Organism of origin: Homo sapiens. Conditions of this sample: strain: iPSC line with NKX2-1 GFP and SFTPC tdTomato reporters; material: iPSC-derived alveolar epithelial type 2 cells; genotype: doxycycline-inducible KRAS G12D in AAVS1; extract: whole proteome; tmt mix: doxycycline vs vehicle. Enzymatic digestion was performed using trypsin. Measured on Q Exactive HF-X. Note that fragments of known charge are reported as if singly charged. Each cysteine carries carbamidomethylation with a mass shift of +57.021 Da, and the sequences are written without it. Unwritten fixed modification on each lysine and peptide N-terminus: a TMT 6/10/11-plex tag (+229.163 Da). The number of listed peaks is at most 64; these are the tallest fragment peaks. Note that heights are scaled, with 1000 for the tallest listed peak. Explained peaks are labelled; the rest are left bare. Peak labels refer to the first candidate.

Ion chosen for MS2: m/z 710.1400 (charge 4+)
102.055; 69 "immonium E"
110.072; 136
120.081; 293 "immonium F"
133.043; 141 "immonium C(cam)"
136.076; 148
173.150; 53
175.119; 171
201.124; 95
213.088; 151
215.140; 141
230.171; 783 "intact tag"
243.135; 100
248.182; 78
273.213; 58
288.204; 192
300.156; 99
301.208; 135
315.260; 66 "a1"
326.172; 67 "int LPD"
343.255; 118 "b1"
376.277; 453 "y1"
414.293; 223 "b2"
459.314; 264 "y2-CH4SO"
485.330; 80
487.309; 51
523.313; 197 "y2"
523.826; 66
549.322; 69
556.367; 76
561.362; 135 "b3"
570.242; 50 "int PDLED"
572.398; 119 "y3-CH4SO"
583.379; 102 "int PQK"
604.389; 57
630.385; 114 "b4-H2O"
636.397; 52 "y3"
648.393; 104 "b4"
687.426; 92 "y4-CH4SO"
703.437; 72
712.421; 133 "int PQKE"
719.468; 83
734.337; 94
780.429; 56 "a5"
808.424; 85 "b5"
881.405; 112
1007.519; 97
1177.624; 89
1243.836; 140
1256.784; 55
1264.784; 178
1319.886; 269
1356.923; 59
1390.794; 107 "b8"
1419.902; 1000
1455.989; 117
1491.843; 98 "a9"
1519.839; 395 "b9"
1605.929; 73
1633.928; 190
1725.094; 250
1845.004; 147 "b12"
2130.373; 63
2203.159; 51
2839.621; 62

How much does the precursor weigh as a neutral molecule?
Multiplying (m/z − 1.00728) by 4 gives a neutral mass of 2836.531 Da.

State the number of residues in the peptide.
18 residues.

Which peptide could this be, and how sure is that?
#1 IAFSCPQKELPDLEDLM[Oxidation]K: near certain

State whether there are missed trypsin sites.
1 left uncut: after K8.

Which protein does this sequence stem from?
Glyoxalase domain-containing protein 4 (GLOD4, Q9HC38), residues 217 to 234.

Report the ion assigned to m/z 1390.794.
The identity of the m/z 1390.794 peak is b8: the first 8 residues (IAFSCPQK), charge 1+.

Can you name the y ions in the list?
y1, y2 and y3.